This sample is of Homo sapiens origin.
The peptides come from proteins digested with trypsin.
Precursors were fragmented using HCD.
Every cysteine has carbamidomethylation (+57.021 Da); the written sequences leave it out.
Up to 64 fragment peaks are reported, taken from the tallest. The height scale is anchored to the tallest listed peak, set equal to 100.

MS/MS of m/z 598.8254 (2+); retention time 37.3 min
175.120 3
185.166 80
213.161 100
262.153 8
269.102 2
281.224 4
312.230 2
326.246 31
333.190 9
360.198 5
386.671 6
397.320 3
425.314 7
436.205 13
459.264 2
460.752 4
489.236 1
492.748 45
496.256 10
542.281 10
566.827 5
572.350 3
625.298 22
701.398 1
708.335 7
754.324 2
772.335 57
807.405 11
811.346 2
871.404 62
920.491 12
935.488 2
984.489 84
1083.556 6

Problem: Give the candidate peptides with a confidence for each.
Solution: IVIVM[Oxidation]EYASR
Confidence in the match: 99%

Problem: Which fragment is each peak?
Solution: 175.120 -> y(1)+; 262.153 -> y(2)+; 333.190 -> y(3)+; 496.256 -> y(4)+; 625.298 -> y(5)+; 772.335 -> y(6)+; 386.671 -> y(6)++; 871.404 -> y(7)+; 436.205 -> y(7)++; 984.489 -> y(8)+; 492.748 -> y(8)++; 1083.556 -> y(9)+; 542.281 -> y(9)++; 213.161 -> b(2)+; 326.246 -> b(3)+; 425.314 -> b(4)+; 572.350 -> b(5)+; 701.398 -> b(6)+; 935.488 -> b(8)+; 708.335 -> y(6)-CH4SO+; 754.324 -> y(6)-H2O+; 807.405 -> y(7)-CH4SO+; 920.491 -> y(8)-CH4SO+; 460.752 -> y(8)-CH4SO++; 185.166 -> a(2)+; 397.320 -> a(4)+; 566.827 -> prec-CH4SO++; 312.230 -> int VIV; 360.198 -> int IVM[Oxidation]; 459.264 -> int VIVM[Oxidation]

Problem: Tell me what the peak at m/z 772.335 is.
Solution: The annotation at m/z 772.335 is y(6)+, which stands for the last 6 residues (MEYASR), charge 1+.

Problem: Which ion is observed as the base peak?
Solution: At m/z 213.161 the ion is b(2)+, which denotes the first 2 residues (IV), charge 1+.